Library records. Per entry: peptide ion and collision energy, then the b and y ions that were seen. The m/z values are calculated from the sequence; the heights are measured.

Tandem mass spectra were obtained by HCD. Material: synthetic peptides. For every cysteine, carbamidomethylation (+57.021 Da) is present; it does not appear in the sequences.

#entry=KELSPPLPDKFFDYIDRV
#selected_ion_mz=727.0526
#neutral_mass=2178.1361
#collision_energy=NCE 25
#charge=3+
mz,rel. int.,Ion
118.086,3,y1
258.145,8,b2
274.187,13,y2
326.687,5,b6^2
371.229,10,b3
389.214,4,y3
458.261,29,b4
502.298,9,y4
553.316,6,b10^2
555.314,6,b5
601.814,19,y9^2
626.850,26,b11^2
665.362,31,y5
700.385,15,b12^2
707.854,55,y11^2
757.898,29,b13^2
765.451,41,b7
780.389,28,y6
812.922,8,y13^2
839.430,4,b14^2
861.448,100,y14^2
904.965,30,y15^2
927.457,28,y7
953.485,8,b16^2
961.507,49,y16^2
977.530,12,b9
1026.028,52,y17^2
1074.526,20,y8
1105.625,3,b10

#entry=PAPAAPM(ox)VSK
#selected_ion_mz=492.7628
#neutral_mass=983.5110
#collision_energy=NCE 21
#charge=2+
mz,rel. int.,Ion
147.113,3,y1
169.097,18,b2
408.224,3,b5
408.718,100,y8^2
444.236,5,y9^2
577.301,4,y5
648.339,1,y6
719.376,2,y7
816.428,24,y8
887.466,2,y9

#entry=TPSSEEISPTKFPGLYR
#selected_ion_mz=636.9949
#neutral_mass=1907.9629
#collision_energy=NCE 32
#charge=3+
mz,rel. int.,Ion
175.119,11,y1
199.108,24,b2
286.140,6,b3
303.174,17,y5^2
338.182,2,y2
373.172,4,b4
376.708,3,y6^2
440.756,3,y7^2
451.266,2,y3
491.279,2,y8^2
502.214,3,b5
508.288,10,y4
539.806,13,y9^2
579.288,1,b11^2
583.322,16,y10^2
605.341,100,y5
631.257,6,b6
639.864,6,y11^2
652.822,2,b12^2
701.348,1,b13^2
704.385,8,y12^2
744.341,6,b7
752.409,39,y6
768.906,7,y13^2
786.401,1,b15^2
812.422,20,y14^2
831.373,6,b8
855.938,43,y15^2
880.504,9,y7
904.465,8,y16^2
928.426,3,b9
981.552,5,y8
1029.474,1,b10
1078.604,22,y9
1157.568,1,b11
1165.636,14,y10
1278.720,2,y11

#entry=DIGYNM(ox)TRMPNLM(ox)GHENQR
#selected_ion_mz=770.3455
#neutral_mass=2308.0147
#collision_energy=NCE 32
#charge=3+
mz,rel. int.,Ion
175.119,33,y1
229.118,75,b2
286.140,71,b3
342.165,25,y5^2
370.675,25,y6^2
417.220,46,y3
444.193,21,y7^2
546.263,33,y4
683.322,36,y5
740.343,100,y6
887.379,31,y7
930.917,14,y15^2
1000.463,42,y8
1040.959,32,y17^2

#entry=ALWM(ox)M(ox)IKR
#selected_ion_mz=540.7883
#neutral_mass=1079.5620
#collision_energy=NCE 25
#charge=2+
mz,rel. int.,Ion
175.119,21,y1
185.128,15,b2
303.214,6,y2
355.688,4,y5^2
371.208,4,b3
416.298,3,y3
448.728,100,y6^2
505.270,23,y7^2
518.243,2,b4
563.333,8,y4
710.369,21,y5
778.363,6,b6
896.448,31,y6
906.458,3,b7

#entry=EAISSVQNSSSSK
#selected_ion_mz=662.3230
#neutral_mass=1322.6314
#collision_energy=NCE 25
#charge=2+
mz,rel. int.,Ion
147.113,2,y1
201.087,40,b2
234.145,5,y2
314.171,20,b3
321.177,6,y3
369.175,1,y7^2
401.203,8,b4
408.209,6,y4
418.709,3,y8^2
462.225,3,y9^2
488.235,3,b5
495.241,9,y5
505.741,18,y10^2
562.283,32,y11^2
587.304,3,b6
597.802,3,y12^2
609.284,23,y6
715.362,2,b7
737.342,52,y7
829.405,1,b8
836.411,30,y8
916.437,2,b9
923.443,44,y9
1010.475,100,y10
1123.559,13,y11

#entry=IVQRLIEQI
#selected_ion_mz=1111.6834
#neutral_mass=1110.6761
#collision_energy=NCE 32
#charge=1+
mz,rel. int.,Ion
213.160,2,b2
341.218,5,b3
497.319,15,b4
610.404,3,b5
723.488,5,b6
771.472,3,y6
852.530,38,b7
980.589,13,b8
998.599,100,y8

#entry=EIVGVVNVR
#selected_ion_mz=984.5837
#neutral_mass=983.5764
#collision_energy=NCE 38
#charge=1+
mz,rel. int.,Ion
175.119,100,y1
243.134,67,b2
274.187,25,y2
342.202,25,b3
388.230,21,y3
399.224,94,b4
487.299,13,y4
498.292,47,b5
643.389,16,y6
855.541,21,y8

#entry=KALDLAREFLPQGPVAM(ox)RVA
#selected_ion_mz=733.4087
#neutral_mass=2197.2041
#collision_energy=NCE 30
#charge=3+
mz,rel. int.,Ion
200.139,21,b2
313.223,9,b3
380.213,26,y7^2
408.723,8,y8^2
428.250,10,b4
449.261,9,b8^2
521.279,100,y10^2
522.795,32,b9^2
563.297,32,y5
579.338,63,b10^2
627.864,18,b11^2
691.893,17,b12^2
720.404,23,b13^2
759.418,20,y7
816.440,60,y8
818.464,13,b15^2
829.446,14,y15^2
853.983,13,b16^2
885.988,29,y16^2
943.501,25,y17^2
944.498,26,y9
1000.043,42,y18^2
1035.562,40,y19^2
1041.551,46,y10
1157.668,61,b10